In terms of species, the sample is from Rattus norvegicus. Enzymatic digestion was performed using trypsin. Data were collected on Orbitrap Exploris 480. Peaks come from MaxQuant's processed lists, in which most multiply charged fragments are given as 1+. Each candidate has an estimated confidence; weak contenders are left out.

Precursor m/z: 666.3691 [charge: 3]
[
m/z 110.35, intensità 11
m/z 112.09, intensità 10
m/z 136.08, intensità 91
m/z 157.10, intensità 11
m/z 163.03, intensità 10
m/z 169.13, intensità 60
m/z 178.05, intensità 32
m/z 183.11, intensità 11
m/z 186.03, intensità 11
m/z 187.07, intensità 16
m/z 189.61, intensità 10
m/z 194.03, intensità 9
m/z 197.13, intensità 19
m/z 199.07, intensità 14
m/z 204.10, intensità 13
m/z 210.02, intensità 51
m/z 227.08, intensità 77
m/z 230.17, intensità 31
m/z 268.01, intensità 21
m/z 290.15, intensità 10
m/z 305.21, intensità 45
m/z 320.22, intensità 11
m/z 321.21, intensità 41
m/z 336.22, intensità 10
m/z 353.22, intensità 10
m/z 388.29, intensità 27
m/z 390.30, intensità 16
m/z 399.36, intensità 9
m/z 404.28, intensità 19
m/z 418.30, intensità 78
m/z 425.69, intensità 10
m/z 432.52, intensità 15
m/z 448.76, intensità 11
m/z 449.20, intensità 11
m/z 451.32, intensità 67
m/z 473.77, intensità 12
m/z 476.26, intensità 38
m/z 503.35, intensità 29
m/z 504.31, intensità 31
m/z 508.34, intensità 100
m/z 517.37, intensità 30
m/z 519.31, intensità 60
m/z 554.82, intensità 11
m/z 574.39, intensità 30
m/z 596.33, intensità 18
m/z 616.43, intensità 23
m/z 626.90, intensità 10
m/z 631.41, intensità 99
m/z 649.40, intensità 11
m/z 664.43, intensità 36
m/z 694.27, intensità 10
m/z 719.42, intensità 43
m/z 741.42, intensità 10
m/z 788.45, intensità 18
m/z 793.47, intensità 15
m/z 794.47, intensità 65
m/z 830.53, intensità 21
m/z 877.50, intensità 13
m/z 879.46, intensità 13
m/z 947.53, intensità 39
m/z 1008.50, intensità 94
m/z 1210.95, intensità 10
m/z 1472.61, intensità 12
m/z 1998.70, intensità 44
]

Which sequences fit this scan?
(tmtpro)-VDISC(cam)EPVEGVGK(tmtpro)
Certainty: very high

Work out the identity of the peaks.
451.32 (y1), 508.34 (y2), 664.43 (y4), 793.47 (y5), 404.28 (b1), 519.31 (b2), 719.42 (b4), 879.46 (b5), 1008.50 (b6), 305.21 (whole tag)

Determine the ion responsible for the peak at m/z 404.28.
That peak, m/z 404.28, is b1: the first residue (V), charge 1+.

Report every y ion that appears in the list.
y1, y2, y4 and y5.

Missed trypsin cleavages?
None.

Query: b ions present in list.
b1, b2, b4, b5 and b6.